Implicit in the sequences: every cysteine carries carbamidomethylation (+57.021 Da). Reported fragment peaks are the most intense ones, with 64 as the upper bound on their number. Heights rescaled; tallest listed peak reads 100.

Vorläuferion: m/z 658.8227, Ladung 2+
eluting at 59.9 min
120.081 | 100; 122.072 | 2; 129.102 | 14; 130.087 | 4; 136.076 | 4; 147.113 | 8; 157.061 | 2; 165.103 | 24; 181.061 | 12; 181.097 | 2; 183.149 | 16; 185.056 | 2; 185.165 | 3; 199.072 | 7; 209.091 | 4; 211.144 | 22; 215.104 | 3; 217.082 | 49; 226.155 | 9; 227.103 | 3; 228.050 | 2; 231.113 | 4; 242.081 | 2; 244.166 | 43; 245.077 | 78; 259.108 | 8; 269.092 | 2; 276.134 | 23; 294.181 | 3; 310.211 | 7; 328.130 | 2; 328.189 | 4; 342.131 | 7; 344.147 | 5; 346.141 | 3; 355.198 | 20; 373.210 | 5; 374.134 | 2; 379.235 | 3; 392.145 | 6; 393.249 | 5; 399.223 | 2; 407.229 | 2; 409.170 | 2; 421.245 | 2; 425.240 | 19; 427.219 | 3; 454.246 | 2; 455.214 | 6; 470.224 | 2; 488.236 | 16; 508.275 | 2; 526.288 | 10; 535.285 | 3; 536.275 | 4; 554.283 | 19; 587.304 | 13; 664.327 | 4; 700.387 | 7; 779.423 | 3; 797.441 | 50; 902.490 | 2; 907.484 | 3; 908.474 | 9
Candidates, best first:
#1 DEFQPLVDEPK: 99%
Mods: none; Elemental formula: C59H89N13O21; Error: +0.9 ppm; Bonds covered: 9 of 10; Order not shown by the fragments: D1-E2
Ion assignments: 120.081 imm(F), 129.102 y1-H2O+, 130.087 y1-NH3+, 147.113 y1+, 183.149 internal PL-CO, 209.091 internal EP-H2O, 211.144 internal PL, 215.104 internal VD, 217.082 a2+, 226.155 y2-H2O+, 227.103 internal EP, 244.166 y2+, 245.077 b2+, 276.134 internal FQ, 310.211 internal PLV, 328.189 internal LVD, 342.131 internal DEP, 344.147 internal VDE, 355.198 y3-H2O+, 373.210 y3+, 374.134 b3-H2O+, 392.145 b3+, 399.223 y7++, 425.240 internal PLVD, 454.246 y8-H2O++, 470.224 y4-H2O+, 488.236 y4+, 554.283 internal PLVDE, 587.304 y5+, 700.387 y6+, 779.423 y7-H2O+, 797.441 y7+, 907.484 y8-H2O+, 908.474 y8-NH3+

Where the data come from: Digestion enzyme: trypsin. Fragmentation by HCD; spectra measured on Q Exactive.